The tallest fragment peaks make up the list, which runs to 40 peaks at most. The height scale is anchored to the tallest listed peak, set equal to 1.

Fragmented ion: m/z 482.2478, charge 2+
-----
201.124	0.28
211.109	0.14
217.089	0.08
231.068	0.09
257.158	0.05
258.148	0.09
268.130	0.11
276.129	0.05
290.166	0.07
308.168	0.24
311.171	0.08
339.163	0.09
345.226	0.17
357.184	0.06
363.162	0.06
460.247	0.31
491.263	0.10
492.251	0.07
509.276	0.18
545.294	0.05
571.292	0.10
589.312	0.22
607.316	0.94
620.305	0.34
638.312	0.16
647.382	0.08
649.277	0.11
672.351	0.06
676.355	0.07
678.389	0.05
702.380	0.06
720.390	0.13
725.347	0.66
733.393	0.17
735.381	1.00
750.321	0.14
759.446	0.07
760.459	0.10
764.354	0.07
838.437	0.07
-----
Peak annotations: y3 345.226, y4 460.247, y5 607.316, y7 735.381, b4 357.184, y2-NH3 257.158, y5-H2O 589.312, b2-H2O 211.109, b3-H2O 268.130, b4-H2O 339.163, a2 201.124, a3 258.148
Peptide candidates:
* EVGAFDAVR: 98%
Elemental formula: C42H66N12O14
Bonds covered: 4 of 8
Precursor neutral mass: 962.481 Da

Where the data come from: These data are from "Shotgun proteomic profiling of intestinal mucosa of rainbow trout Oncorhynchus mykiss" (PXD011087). In terms of species, the sample is from Oncorhynchus mykiss. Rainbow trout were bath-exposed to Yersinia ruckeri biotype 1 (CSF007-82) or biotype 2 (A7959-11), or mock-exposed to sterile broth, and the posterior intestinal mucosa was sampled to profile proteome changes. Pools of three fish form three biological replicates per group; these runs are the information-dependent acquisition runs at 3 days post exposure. Recorded for this sample: material: posterior intestinal mucosa; treatment: Yersinia ruckeri biotype 1 (CSF007-82) bath exposure; time: 3 days post exposure; extract: FASP tryptic digest. Digestion enzyme: trypsin. MS/MS acquired on TripleTOF 5600.